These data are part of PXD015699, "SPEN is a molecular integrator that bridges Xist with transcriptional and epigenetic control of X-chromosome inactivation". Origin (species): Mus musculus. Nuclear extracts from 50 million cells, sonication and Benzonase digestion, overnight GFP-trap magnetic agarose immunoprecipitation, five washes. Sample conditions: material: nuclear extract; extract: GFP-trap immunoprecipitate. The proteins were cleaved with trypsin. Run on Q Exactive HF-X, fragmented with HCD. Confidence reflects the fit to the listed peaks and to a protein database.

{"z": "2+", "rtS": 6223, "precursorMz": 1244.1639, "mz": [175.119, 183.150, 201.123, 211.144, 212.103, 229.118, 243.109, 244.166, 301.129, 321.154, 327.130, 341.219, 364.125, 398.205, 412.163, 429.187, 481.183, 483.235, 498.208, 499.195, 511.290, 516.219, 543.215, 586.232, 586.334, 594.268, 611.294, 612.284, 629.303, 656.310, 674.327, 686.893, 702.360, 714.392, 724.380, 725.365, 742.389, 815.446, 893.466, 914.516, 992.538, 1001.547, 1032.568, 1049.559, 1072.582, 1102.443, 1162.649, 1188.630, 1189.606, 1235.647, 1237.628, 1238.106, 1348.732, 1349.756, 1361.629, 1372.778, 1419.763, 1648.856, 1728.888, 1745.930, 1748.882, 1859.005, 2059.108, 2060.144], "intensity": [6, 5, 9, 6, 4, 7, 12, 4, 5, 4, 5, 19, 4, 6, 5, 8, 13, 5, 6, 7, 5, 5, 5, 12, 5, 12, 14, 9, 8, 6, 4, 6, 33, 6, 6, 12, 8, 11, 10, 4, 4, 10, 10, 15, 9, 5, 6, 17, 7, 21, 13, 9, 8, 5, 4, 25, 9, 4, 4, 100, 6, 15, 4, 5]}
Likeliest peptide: QNWSLLPTQAIYASVLPGELMR (highly likely, 90%)
Modifications: none; Calculated monoisotopic mass: 2486.2992 Da; Precursor mass error: +5.7 ppm; Explained intensity: 59%; Bonds covered: 15 of 21; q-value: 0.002; Source protein: Replication factor C subunit 1 (Rfc1, P35601); Position in protein: 913-934; Protein's organism: Mus musculus; Measured neutral mass: 2486.313 Da; Order not fixed by the main ion series: Q1-N2, T8-Q9, P17-M21
Ion assignments: 175.119 is y1, 702.360 is y6, 815.446 is y7, 914.516 is y8, 1001.547 is y9, 1072.582 is y10, 1235.647 is y11, 1348.732 is y12, 1419.763 is y13, 1648.856 is y15, 1745.930 is y16, 1859.005 is y17, 2059.108 is y19, 243.109 is b2, 429.187 is b3, 516.219 is b4, 629.303 is b5, 742.389 is b6, 1728.888 is y16-17, 412.163 is b3-17, 498.208 is b4-18, 499.195 is b4-17, 611.294 is b5-18, 612.284 is b5-17, 724.380 is b6-18, 725.365 is b6-17, 714.392 is a6, 183.150 is internal LP-28, 201.123 is internal SL, 211.144 is internal LP, 301.129 is internal NW, 398.205 is internal PTQA, 511.290 is internal PTQAI